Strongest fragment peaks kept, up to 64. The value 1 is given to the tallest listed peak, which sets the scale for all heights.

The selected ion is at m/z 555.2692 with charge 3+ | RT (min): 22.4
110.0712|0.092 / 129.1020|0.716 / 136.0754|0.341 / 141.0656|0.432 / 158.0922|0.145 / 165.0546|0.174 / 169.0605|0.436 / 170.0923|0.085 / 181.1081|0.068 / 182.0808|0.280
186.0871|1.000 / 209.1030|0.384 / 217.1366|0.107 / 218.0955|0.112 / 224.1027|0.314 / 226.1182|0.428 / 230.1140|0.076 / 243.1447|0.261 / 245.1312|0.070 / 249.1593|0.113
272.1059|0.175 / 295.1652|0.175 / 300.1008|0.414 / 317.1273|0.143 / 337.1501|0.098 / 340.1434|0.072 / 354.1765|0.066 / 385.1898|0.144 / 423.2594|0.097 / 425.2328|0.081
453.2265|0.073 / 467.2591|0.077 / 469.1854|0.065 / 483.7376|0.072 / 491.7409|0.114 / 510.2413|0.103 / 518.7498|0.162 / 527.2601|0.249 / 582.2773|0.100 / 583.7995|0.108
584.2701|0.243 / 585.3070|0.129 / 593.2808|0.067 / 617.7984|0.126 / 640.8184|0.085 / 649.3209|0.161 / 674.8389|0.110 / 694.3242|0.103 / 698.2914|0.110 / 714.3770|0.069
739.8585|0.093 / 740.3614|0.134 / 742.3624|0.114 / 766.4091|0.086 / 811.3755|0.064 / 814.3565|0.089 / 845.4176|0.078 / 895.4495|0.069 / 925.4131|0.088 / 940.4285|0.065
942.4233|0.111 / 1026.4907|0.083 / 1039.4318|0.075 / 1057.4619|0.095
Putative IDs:
#1 ANMLAHMETQNKIY | secure, 99%
Elemental formula: C71H114N20O22S2
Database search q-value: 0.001
Species: Escherichia coli
Termini: one end was not made by the enzyme
Peak labels:
- y1, 182.0808
- y2, 295.1652
- y3, 423.2594
- y6, 766.4091
- y7, 895.4495
- y8, 1026.4907
- y9++, 582.2773
- y10++, 617.7984
- y12++, 739.8585
- b2, 186.0871
- b3, 317.1273
- b2-NH3, 169.0605
- b3-NH3, 300.1008
- a2, 158.0922
- internal-AHM, 340.1434
- internal-MLAH, 453.2265
- internal-AHME, 469.1854
- H immonium, 110.0712
- Y immonium, 136.0754
- y12++ 13C, 740.3614

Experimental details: Material from Escherichia coli was analysed. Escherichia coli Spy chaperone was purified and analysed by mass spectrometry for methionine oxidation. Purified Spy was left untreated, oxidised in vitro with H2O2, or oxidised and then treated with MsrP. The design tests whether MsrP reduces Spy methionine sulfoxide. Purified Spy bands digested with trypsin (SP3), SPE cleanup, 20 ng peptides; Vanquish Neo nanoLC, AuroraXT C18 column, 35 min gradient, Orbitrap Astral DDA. Protease for the digest: trypsin. The spectra were recorded on Orbitrap Astral.